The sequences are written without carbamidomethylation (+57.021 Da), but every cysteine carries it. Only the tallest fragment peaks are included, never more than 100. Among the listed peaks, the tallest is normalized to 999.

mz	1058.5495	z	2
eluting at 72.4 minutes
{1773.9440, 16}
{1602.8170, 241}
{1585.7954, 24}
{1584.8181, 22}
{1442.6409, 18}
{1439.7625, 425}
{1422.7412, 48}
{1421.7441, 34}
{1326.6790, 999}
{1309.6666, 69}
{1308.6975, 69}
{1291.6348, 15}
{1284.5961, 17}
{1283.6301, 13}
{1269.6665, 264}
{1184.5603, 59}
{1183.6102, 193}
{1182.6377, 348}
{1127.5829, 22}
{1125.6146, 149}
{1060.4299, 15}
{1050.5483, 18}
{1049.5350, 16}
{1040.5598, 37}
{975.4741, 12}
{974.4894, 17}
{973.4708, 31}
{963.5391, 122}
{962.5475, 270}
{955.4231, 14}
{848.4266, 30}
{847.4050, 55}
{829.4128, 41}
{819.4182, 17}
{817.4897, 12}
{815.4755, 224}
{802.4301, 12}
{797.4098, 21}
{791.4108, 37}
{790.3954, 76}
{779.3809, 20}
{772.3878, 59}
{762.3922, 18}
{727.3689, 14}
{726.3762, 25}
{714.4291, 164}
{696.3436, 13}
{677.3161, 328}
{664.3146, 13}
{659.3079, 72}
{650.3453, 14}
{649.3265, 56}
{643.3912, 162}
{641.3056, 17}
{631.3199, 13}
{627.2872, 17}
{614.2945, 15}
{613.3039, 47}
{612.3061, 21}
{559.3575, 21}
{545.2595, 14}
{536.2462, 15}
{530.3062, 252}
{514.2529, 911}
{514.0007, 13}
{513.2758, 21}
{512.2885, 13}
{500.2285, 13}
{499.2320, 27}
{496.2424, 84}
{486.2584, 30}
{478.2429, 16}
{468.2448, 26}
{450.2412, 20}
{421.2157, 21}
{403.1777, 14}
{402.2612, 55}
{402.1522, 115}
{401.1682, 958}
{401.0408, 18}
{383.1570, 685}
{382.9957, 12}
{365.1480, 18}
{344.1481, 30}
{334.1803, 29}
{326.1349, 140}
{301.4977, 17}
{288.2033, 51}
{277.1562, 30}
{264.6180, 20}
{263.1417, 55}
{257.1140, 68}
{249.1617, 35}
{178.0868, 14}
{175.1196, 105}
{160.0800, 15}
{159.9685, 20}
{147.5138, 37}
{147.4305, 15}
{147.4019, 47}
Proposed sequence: (+27.99)-IDSGLYLGSGYFTAIQNLR, probability 85% or another sequence or form, probability 15%
PTMs: formylation on the N-terminus
Chemical formula: C96H146N24O30
Calculated mass: 2115.0637 Da
Mass error: +9.8 ppm
Matched intensity: 81%
Bond coverage: 16 of 18
Source protein: Lactotransferrin (LTF, P02788)
Species: Homo sapiens
Precursor neutral mass: 2115.084 Da
Interpreted peaks: y12 (1326.68); b4 (401.17); b5 (514.25); b4-18 (383.16); y13 (1439.76); y10 (1182.64); b6 (677.32); y8 (962.55); y11 (1269.67); y4 (530.31); y14 (1602.82); y7 (815.48); y6 (714.43); y5 (643.39); y9 (1125.61); b3-18 (326.13); y1 (175.12); b5-18 (496.24); b7 (790.40); b6-18 (659.31); y12-17 (1309.67); b2 (257.11); b7-18 (772.39); y2 (288.20); y13-17 (1422.74); b8-18 (829.41); internal LY-28 (249.16); y13-18 (1421.74); b10-18 (973.47); internal LY (277.16); a5 (486.26); b3 (344.15); internal GLY (334.18); y14-17 (1585.80); y14-18 (1584.82); y4-17 (513.28); internal GSGY (365.15); p-18^2+ (1049.54)

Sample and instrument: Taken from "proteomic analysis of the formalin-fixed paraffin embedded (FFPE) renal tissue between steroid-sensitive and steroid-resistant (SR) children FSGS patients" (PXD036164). Taxon: Homo sapiens. The peptides result from digestion with trypsin. Instrument = Q Exactive HF; fragmentation = HCD.